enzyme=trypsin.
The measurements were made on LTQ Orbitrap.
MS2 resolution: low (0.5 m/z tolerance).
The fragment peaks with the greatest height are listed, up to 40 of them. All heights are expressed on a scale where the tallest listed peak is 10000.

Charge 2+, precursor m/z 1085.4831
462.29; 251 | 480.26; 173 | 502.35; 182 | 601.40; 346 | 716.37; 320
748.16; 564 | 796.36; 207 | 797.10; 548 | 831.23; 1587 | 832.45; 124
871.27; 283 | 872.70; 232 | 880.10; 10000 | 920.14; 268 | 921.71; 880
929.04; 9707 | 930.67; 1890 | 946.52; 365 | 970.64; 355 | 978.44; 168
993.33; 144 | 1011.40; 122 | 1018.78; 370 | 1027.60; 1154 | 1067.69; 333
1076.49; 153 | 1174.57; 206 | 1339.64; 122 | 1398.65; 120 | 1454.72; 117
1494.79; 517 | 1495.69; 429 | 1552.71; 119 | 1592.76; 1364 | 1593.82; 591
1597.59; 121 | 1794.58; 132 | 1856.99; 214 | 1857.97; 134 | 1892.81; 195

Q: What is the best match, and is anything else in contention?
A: {"VLTPS(+79.97)PPGS(+79.97)IDDDDVLELK": "fairly high", "VLT(+79.97)PSPPGS(+79.97)IDDDDVLELK": "very low"}
Same sequence; the site is what is uncertain.

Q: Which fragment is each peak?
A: 502.35 -> y4; 601.40 -> y5; 716.37 -> y6; 946.52 -> y8; 1174.57 -> y10; 1398.65 -> y12; 1592.76 -> y14; 797.10 -> y14^2; 929.04 -> y16^2; 1339.64 -> b12; 1494.79 -> y14-98; 880.10 -> y16-98^2; 920.14 -> y16-18^2; 930.67 -> y17-98^2; 970.64 -> y17-18^2; 480.26 -> b5-98; 978.44 -> b9-18; 1011.40 -> b10-98; 1892.81 -> b17-18; 831.23 -> y15-98^2 or y7; 1593.82 -> y14 iso1

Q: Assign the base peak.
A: m/z 880.10: y16-98^2, the last 16 residues (PSPPGSIDDDDVLELK), charge 2+ after loss of phosphoric acid.